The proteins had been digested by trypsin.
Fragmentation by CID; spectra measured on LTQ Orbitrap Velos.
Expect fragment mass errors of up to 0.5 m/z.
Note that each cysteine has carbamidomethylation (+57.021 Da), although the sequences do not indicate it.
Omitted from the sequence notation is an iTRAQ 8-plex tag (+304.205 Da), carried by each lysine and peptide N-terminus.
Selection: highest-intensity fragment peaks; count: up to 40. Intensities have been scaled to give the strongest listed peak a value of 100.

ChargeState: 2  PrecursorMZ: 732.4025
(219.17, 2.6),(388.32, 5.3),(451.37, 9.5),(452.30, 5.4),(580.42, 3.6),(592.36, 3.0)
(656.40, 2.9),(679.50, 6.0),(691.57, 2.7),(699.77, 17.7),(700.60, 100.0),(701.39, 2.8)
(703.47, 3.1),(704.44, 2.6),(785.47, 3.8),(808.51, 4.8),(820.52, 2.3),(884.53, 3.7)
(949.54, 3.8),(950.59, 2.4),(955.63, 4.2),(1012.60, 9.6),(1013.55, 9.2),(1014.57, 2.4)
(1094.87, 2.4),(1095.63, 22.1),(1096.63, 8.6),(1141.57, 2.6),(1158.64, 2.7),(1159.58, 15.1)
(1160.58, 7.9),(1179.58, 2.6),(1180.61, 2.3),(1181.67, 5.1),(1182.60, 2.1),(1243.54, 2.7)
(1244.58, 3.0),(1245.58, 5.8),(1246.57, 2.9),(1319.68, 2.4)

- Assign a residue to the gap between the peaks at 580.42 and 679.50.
  Spacing 99.08 -> valine (V), residue mass 99.07.

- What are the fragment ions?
  y1	451.37
y2	580.42
y3	679.50
y4	808.51
y5	955.63
y6	1012.60
b1	452.30
b3	656.40
b4	785.47
b5	884.53
b6	1013.55
b6 isotope	1014.57

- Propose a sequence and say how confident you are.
  M[Oxidation]GFEVEK
Probability correct: 0.99
Other possibilities: n/a

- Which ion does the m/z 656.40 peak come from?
  m/z 656.40 = b3; the first 3 residues (MGF), charge 1+.